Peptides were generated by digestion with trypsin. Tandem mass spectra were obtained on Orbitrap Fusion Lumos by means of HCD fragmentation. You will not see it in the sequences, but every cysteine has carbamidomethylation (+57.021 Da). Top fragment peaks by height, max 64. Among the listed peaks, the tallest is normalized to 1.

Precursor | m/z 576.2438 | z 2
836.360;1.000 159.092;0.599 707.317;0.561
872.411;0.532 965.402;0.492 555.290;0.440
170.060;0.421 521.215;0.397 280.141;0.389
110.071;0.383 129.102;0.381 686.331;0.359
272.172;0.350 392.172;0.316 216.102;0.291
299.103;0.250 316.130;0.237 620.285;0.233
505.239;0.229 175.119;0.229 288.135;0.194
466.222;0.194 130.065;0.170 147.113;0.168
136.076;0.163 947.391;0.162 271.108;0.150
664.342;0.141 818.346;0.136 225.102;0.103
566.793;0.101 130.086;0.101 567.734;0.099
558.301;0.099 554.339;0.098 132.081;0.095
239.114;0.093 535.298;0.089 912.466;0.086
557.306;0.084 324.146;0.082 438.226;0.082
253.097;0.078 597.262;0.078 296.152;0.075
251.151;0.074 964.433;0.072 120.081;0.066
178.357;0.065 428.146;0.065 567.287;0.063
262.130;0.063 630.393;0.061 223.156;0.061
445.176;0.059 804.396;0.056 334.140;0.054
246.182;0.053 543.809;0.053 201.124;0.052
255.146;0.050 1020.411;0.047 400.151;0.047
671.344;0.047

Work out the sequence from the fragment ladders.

Given a precursor m/z of 576.2438 and a charge of 2+, the neutral mass equals 1150.473 Da.

The y-ion series, read from the C-terminus, with a start of 19.018 (water plus a proton):
y1 175.119: +156.101 = R
y3 392.172: +217.053 = a gap that could be C(+57.02) + G
y4 521.215: +129.043 = E
y5 620.285: +99.070 = V
y6 707.317: +87.032 = S
y7 836.360: +129.043 = E
y8 965.402: +129.042 = E
Step from the final y ion to the whole peptide (MH+): 186.08 = W

b series, N-terminal residue first, counted from a proton (1.007):
b2 316.130: +315.123 = a gap that could be E + W
b3 445.176: +129.046 = E

From these steps alone: WEESVE(217.053 Da)R.

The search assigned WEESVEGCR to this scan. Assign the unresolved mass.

Gap 217.053 -> GC(+57.02) (217.052)
Peptide mass: 1150.471 Da (calculated).

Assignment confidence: 99%
Matched peaks: 175.119 is y1+; 392.172 is y3+; 521.215 is y4+; 620.285 is y5+; 707.317 is y6+; 836.360 is y7+; 965.402 is y8+; 316.130 is b2+; 445.176 is b3+; 818.346 is y7-H2O+; 947.391 is y8-H2O+; 288.135 is a2+; 567.734 is precursor-NH3++; 159.092 is immonium W